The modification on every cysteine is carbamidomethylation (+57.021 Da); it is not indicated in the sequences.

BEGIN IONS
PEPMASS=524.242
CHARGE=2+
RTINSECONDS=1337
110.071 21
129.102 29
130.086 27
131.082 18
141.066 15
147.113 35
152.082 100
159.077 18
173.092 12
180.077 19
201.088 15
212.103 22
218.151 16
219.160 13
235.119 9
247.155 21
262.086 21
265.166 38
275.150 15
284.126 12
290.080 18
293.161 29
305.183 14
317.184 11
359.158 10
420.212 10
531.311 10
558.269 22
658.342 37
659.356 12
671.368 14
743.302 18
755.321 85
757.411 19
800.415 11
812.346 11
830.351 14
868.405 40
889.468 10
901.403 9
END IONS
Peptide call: [+42.0106]-HIGYDDSAK (99%)
Modifications: acetylation on the N-terminus; Chemical formula: C45H66N12O17; Calculated mass: 1046.4669 Da; Bond coverage: 6 of 8; Protein: S-adenosylmethionine synthase isoform type-1 (MAT1A, Q00266); Residues: 89-97; Species: Homo sapiens
Peaks accounted for: 110.071 imm H; 129.102 y1-H2O; 130.086 y1-NH3; 131.082 int(SA-CO); 141.066 int(SA-H2O); 147.113 y1; 152.082 a1; 159.077 int(SA); 180.077 b1; 218.151 y2; 265.166 a2; 275.150 b2-H2O; 293.161 b2; 305.183 y3; 420.212 y4; 743.302 b6; 755.321 y7; 868.405 y8

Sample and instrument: The sample comes from Homo sapiens. Digestion: trypsin. Precursors were fragmented using HCD.